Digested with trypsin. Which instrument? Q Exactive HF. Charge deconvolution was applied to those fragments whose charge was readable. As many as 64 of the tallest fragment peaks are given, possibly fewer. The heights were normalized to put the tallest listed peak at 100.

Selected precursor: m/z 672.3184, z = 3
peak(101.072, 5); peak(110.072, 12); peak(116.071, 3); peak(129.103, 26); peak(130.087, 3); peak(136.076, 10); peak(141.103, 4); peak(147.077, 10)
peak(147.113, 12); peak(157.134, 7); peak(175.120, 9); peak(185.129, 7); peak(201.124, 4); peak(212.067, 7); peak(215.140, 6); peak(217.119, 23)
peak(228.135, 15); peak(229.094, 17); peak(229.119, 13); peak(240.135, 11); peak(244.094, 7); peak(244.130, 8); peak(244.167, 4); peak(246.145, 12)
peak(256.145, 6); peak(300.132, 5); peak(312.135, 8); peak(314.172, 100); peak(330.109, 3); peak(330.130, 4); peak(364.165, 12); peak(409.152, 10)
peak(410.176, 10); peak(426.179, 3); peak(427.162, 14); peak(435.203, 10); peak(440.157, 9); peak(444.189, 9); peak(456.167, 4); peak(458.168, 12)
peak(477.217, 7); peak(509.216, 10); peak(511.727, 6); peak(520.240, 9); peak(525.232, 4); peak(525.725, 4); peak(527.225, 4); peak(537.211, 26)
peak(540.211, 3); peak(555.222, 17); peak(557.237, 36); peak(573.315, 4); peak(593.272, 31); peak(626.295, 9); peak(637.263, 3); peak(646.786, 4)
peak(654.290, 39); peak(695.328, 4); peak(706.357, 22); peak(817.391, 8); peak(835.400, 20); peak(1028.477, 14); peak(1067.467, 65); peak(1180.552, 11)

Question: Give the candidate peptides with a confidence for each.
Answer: TGVHHYSGNNIELGTAC[+57.0215]GK, 99%

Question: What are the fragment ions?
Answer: 110.072 is H immonium, 129.103 is y_1-H2O, 130.087 is y_1-NH3, 136.076 is Y immonium, 147.113 is y_1, 240.135 is b_3-H2O, 364.165 is y_3, 435.203 is y_4, 477.217 is b_9^2+, 525.232 is b_10-H2O^2+, 525.725 is b_10-NH3^2+, 593.272 is y_6, 646.786 is b_12-NH3^2+, 695.328 is b_6, 706.357 is y_7, 817.391 is y_8-H2O, 835.400 is y_8, 1067.467 is b_10, 1180.552 is b_11

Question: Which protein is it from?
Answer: Large ribosomal subunit protein eL30 (Rpl30, P62889), residues 69 to 87.